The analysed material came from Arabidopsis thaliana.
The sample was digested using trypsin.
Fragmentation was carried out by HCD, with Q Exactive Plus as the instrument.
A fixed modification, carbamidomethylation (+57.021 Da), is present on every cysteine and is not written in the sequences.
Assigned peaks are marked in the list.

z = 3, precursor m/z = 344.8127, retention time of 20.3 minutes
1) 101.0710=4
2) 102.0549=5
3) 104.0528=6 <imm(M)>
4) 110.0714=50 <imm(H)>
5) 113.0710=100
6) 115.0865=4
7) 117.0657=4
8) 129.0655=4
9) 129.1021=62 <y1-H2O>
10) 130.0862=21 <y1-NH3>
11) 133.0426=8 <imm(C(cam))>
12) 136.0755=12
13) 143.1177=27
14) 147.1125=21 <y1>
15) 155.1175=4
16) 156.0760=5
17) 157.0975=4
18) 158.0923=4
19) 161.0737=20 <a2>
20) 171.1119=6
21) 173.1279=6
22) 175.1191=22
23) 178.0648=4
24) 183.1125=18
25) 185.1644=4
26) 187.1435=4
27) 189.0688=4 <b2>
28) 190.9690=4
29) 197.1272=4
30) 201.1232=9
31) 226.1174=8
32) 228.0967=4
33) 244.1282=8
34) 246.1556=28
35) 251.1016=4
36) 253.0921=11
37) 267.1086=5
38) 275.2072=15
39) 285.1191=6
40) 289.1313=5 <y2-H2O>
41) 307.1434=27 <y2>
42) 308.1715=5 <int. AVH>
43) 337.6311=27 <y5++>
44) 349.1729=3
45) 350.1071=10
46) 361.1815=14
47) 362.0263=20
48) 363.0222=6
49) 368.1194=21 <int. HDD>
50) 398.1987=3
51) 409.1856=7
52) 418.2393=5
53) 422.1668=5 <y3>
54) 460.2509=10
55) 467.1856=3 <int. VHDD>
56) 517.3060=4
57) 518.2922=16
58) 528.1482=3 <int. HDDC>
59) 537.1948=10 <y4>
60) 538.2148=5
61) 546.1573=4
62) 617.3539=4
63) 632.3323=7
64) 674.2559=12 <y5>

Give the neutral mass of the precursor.
M = (m/z − 1.00728) × 3 = 1031.416 Da.

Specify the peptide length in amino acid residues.
A total of 9 residues.

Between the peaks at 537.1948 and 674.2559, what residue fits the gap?
A gap of 137.0611 fits histidine (H), residue mass 137.0589.

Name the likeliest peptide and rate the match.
{"GMAVHDDCK": 0.99}

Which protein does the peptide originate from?
Actin-depolymerizing factor 1 (ADF1, Q39250), residues 7 to 15; number of other genes with the same peptide: 9.

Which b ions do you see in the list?
b2.

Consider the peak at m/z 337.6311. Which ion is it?
You are looking at y5++ at m/z 337.6311, which corresponds to the last 5 residues (HDDCK), charge 2+.

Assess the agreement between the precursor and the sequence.
Error -0.2 ppm vs. calculated m/z 344.8128.